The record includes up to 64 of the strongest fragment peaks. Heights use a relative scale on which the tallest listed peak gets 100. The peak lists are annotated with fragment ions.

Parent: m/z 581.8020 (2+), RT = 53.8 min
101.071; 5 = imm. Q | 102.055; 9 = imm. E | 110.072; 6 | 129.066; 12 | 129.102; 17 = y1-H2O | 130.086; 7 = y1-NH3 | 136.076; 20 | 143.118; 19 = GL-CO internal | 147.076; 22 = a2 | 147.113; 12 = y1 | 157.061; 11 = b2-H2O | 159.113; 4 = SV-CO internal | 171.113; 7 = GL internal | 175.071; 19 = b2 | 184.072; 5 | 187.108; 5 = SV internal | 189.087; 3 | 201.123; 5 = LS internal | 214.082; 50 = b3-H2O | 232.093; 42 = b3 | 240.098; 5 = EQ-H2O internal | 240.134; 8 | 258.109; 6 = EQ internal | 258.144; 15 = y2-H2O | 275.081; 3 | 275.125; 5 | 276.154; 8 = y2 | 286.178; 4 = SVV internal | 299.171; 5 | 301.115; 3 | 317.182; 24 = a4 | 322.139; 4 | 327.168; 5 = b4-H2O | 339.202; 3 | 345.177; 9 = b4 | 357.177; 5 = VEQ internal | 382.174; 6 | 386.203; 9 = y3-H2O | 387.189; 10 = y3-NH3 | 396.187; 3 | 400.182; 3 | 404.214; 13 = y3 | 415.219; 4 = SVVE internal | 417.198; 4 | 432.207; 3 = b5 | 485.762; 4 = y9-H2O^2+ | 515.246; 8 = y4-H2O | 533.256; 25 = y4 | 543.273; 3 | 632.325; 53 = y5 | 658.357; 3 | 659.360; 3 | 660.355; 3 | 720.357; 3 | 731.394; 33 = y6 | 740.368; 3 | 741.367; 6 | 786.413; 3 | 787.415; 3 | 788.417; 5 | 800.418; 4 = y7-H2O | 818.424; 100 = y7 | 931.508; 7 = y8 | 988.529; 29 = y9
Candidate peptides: {"SSGLSVVEQEK": "very strong"}
Chemical formula: C48H83N13O20; Calculated monoisotopic mass: 1161.5877 Da; Matched intensity: 83%; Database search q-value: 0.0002; From protein: Gamma-enolase (ENO2, P09104); Residues: 79-89; Species: Homo sapiens; Residues whose order the peaks leave open: none

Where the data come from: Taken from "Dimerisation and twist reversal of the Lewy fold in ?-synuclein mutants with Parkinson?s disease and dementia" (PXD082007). The sample comes from Homo sapiens. Experimental condition: material: brain; extract: sarkosyl-insoluble fraction; method: label-free LC-MS/MS, Q Exactive Plus. The sample was digested using trypsin. The peptide ions were fragmented by HCD.